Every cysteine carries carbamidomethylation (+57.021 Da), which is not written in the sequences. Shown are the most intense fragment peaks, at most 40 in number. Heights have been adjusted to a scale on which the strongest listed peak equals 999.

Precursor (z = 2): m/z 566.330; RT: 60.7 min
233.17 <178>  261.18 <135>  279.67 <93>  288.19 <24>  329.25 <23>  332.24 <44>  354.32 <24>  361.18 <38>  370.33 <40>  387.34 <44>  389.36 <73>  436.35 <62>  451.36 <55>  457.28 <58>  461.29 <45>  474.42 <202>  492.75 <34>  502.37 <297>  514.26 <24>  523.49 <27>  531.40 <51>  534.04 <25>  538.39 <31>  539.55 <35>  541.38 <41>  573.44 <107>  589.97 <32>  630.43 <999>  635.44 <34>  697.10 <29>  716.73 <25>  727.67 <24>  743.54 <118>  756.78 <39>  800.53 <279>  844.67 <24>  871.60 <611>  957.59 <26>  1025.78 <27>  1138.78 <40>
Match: EMQIKITLR - 70%; M[+15.9949]ALNAIITIR - 30%
Measured neutral mass: 1130.645 Da
Explained peaks (top candidate):
288.19  y2
871.60  y7
436.35  y7^2
261.18  b2
844.67  b7
957.59  b8
233.17  a2
361.18  a3
474.42  a4
502.37  y4 or b4
630.43  y5 or b5
743.54  b6 or y6

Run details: Peptides were produced with trypsin as the protease. MS2 resolution: low (0.5 m/z tolerance).